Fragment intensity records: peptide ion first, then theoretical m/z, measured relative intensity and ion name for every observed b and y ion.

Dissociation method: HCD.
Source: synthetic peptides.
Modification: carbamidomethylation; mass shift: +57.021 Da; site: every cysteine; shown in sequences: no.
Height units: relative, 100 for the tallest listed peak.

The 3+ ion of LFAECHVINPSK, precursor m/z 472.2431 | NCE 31
147.113	100 (y1)
234.145	13 (y2)
261.160	41 (b2)
331.198	53 (y3)
332.197	12 (b3)
429.202	3 (b7 2+)
445.241	42 (y4)
477.745	2 (y8 2+)
542.766	12 (b9 2+)
558.325	6 (y5)
577.785	73 (y10 2+)
651.319	39 (y11 2+)
657.393	29 (y6)
758.329	10 (b6)
794.452	10 (y7)
857.397	3 (b7)
1083.525	2 (y9)

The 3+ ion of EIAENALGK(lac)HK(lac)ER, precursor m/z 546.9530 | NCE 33
175.119	20 (y1)
243.134	14 (b2)
304.162	13 (y2)
314.171	2 (b3)
321.172	8 (y4 2+)
421.230	7 (y5 2+)
449.741	39 (y6 2+)
504.278	25 (y3)
506.283	43 (y7 2+)
541.801	33 (y8 2+)
598.823	52 (y9 2+)
641.337	50 (y4)
663.344	21 (y10 2+)
698.863	51 (y11 2+)
755.405	2 (y12 2+)
841.453	15 (y5)
898.474	100 (y6)
1011.558	32 (y7)
1082.595	10 (y8)
1196.638	8 (y9)

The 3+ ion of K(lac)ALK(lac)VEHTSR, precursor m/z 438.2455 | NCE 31
175.119	100 (y1)
250.632	9 (y4 2+)
262.151	22 (y2)
272.160	40 (b2)
293.184	20 (b4 2+)
315.154	3 (y5 2+)
363.199	31 (y3)
364.688	9 (y6 2+)
385.245	48 (b3)
464.746	92 (y7 2+)
500.258	54 (y4)
521.288	67 (y8 2+)
526.293	10 (b8 2+)
556.807	52 (y9 2+)
585.361	7 (b4)
629.300	67 (y5)
684.429	4 (b5)
728.369	35 (y6)
928.485	12 (y7)

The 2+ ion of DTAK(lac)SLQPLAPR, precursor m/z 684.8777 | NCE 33
175.119	9 (y1)
217.082	12 (b2)
272.172	33 (y2)
288.119	3 (b3)
343.209	14 (y3)
456.293	3 (y4)
488.235	8 (b4)
541.322	1 (y9 2+)
553.346	90 (y5)
575.267	5 (b5)
681.404	30 (y6)
688.351	2 (b6)
794.488	31 (y7)
816.410	1 (b7)
881.520	100 (y8)
1081.636	24 (y9)
1152.674	11 (y10)

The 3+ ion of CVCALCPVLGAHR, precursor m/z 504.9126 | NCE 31
175.119	100 (y1)
220.622	5 (y4 2+)
260.106	11 (b2)
312.178	15 (y2)
375.224	30 (y7 2+)
420.137	3 (b3)
440.236	49 (y4)
455.240	13 (y8 2+)
491.174	17 (b4)
553.320	44 (y5)
604.258	13 (b5)
627.316	9 (y11 2+)
652.389	17 (y6)
749.442	31 (y7)
909.472	5 (y8)
960.410	1 (b8)
1022.556	2 (y9)
1093.594	1 (y10)

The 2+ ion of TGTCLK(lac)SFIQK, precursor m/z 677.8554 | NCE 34
147.113	80 (y1)
159.076	38 (b2)
260.124	13 (b3)
275.171	38 (y2)
388.255	27 (y3)
468.282	5 (y7 2+)
535.324	22 (y4)
540.773	4 (b9 2+)
622.356	78 (y5)
822.472	100 (y6)
935.556	65 (y7)
1253.656	13 (y10)